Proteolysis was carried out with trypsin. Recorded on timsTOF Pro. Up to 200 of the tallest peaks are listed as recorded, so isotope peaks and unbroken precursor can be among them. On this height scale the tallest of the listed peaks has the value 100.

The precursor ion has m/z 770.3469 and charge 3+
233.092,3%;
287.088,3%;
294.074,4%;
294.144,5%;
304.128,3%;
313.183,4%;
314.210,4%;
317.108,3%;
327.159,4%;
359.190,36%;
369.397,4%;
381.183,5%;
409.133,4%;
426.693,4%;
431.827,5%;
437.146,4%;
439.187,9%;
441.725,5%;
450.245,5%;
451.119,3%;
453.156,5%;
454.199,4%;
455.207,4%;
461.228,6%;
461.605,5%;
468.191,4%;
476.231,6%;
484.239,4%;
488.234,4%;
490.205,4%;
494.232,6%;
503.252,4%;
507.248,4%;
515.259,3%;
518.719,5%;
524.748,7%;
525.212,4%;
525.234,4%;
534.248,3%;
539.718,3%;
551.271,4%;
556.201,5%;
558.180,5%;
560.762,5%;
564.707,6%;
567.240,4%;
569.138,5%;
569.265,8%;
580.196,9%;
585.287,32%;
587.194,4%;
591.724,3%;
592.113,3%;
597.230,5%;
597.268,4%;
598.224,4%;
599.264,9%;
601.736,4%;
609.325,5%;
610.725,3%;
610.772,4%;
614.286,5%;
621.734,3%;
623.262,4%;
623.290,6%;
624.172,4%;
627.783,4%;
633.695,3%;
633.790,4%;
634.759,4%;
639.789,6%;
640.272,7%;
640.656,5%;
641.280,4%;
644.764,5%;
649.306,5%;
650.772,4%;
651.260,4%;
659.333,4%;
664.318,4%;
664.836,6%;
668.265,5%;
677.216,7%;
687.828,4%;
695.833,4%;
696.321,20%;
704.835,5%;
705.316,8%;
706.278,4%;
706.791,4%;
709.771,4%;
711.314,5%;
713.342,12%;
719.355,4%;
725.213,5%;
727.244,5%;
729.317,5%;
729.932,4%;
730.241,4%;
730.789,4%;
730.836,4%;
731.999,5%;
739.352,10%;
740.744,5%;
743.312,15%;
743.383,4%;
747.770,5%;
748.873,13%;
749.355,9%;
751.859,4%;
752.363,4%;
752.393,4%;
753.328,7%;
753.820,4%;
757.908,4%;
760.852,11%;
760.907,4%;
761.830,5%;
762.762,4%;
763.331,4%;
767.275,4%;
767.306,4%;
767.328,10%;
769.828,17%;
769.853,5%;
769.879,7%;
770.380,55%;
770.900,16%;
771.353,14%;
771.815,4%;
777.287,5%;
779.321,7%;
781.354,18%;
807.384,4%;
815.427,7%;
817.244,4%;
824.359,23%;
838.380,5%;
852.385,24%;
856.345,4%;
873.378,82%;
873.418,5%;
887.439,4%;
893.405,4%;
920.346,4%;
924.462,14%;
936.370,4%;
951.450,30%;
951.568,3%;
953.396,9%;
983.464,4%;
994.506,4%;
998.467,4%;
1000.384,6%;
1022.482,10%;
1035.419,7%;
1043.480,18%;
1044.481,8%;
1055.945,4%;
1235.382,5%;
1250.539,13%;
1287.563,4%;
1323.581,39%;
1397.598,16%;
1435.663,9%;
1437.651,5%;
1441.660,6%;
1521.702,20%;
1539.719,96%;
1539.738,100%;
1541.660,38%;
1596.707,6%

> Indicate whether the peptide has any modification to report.
Yes. The peptide carries the following: carbamidomethylation on C15.

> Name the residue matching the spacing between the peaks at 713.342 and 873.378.
For a gap of 160.036, the match is cysteine (C) with carbamidomethylation, with residue mass 160.031.

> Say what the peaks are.
313.183 b3, 359.190 y3, 426.693 b8^2+, 476.231 b9^2+, 488.234 y4, 569.265 b11^2+, 585.287 y5, 633.790 b12^2+, 649.306 b6-NH3, 696.321 y6-NH3, 713.342 y6, 763.331 b7-H2O, 781.354 b7, 852.385 b8, 856.345 y7-NH3, 873.378 y7, 951.450 b9, 1022.482 b10, 1043.480 y9, 1044.481 y9 isotope, 1287.563 y11, 1323.581 b13, 1596.707 b15

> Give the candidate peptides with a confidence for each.
  AIQESHDAVADEGLC[+57.0215]QPEPDK, 99%

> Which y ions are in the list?
y3, y4, y5, y6, y7, y9 and y11.

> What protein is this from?
Ubiquitin carboxyl-terminal hydrolase (LOC109071129, A0A8C2B7J9, Cyprinus carpio), residues 137 to 157 (not unique: other genes encoding it, 3).